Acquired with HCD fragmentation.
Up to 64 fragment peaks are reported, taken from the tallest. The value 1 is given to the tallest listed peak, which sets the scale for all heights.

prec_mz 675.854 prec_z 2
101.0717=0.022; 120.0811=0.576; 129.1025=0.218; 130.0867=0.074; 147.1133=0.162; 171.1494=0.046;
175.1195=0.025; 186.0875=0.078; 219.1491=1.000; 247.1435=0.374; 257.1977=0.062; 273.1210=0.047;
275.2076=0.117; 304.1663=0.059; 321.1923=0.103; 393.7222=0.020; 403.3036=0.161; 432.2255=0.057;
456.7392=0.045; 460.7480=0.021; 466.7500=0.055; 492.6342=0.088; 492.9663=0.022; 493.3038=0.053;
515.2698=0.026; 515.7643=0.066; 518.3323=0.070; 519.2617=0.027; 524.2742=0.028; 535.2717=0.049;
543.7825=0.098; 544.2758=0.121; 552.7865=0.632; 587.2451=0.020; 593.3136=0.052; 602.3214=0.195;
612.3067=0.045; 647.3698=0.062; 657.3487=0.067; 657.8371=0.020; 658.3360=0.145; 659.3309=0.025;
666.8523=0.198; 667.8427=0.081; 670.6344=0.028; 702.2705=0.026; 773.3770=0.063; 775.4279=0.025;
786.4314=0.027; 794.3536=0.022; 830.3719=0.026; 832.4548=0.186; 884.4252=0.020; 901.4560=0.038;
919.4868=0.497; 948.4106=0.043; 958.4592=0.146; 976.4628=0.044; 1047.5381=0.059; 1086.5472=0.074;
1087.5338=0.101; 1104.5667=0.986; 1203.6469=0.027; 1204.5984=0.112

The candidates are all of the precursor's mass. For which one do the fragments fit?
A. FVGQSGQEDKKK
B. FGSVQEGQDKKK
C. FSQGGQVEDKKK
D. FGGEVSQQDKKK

The peptide is FVGQSGQEDKKK (A). Compare the matched b and y ions: 20 for A, 10 for B, 9 for C and 8 for D.

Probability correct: 99%
Interpreted peaks:
- 101.0717: Imm-Q
- 120.0811: Imm-F
- 129.1025: y1-H2O
- 130.0867: y1-NH3
- 147.1133: y1
- 186.0875: int GQ
- 219.1491: a2
- 247.1435: b2
- 257.1977: y2-H2O
- 273.1210: int GQS
- 275.2076: y2
- 304.1663: b3
- 403.3036: y3
- 432.2255: b4
- 515.2698: y9-H2O++
- 515.7643: y9-NH3++
- 518.3323: y4
- 519.2617: b5
- 524.2742: y9++
- 543.7825: y10-H2O++
- 544.2758: y10-NH3++
- 552.7865: y10++
- 593.3136: y11-H2O++
- 602.3214: y11++
- 647.3698: y5
- 666.8523: precursor-H2O++
- 775.4279: y6
- 832.4548: y7
- 919.4868: y8
- 948.4106: b9
- 1047.5381: y9
- 1086.5472: y10-H2O
- 1087.5338: y10-NH3
- 1104.5667: y10
- 1203.6469: y11
- 1204.5984: b11